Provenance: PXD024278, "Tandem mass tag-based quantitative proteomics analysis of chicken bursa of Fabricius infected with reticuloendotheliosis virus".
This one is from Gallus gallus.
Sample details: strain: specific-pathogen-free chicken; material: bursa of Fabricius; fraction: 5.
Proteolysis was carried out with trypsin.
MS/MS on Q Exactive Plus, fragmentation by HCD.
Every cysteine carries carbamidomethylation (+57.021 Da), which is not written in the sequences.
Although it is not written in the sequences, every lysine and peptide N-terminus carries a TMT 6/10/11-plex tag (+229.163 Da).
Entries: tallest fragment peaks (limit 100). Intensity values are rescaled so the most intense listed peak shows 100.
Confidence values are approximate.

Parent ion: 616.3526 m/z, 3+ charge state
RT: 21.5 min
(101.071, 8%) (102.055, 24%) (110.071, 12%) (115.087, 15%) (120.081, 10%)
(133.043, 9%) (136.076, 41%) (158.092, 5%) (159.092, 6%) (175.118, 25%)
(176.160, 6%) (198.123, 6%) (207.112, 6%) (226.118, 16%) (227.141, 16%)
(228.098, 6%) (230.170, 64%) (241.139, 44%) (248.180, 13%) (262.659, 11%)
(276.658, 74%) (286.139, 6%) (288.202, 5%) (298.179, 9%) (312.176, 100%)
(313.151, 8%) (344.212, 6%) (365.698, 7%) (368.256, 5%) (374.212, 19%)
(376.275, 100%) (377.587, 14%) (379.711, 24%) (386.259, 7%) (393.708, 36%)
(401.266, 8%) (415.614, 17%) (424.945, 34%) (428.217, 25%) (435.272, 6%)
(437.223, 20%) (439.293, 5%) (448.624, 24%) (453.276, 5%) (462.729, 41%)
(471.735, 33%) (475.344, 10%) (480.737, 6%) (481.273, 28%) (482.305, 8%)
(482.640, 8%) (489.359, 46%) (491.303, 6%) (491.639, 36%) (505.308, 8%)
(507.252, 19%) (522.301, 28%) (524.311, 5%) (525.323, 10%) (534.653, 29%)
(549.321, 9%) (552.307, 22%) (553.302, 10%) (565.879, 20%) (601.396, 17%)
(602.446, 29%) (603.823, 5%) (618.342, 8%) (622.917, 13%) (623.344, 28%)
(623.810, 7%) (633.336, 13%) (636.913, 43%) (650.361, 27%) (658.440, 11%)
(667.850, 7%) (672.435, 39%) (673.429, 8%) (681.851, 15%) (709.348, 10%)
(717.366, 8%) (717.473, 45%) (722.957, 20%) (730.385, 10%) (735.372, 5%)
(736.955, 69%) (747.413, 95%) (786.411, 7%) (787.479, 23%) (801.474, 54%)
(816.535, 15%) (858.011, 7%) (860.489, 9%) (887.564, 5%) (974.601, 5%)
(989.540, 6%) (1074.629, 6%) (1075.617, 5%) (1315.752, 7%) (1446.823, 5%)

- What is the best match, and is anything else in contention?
    GGHAAYSSAVDLIK (99%)

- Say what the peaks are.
  376.28: y1, 489.36: y2, 602.45: y3, 717.47: y4, 816.54: y5, 974.60: y7, 344.21: b2, 481.27: b3, 241.14: b3^2+, 552.31: b4, 276.66: b4^2+, 623.34: b5, 312.18: b5^2+, 786.41: b6, 393.71: b6^2+, 437.22: b7^2+, 480.74: b8^2+, 428.22: b7-H2O^2+, 471.74: b8-H2O^2+, 507.25: b9-H2O^2+, 453.28: a3, 524.31: a4, 286.14: int AVD, 110.07: H immonium, 136.08: Y immonium, 230.17: intact tag

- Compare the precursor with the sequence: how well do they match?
  With a calculated m/z of 616.3524, the error comes to +0.3 ppm.

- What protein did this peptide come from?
  NPC intracellular cholesterol transporter 1 (NPC1, A0A8V0XI63), residues 1023 to 1036.

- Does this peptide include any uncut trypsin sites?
  Zero missed sites.

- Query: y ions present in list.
  y1, y2, y3, y4, y5 and y7.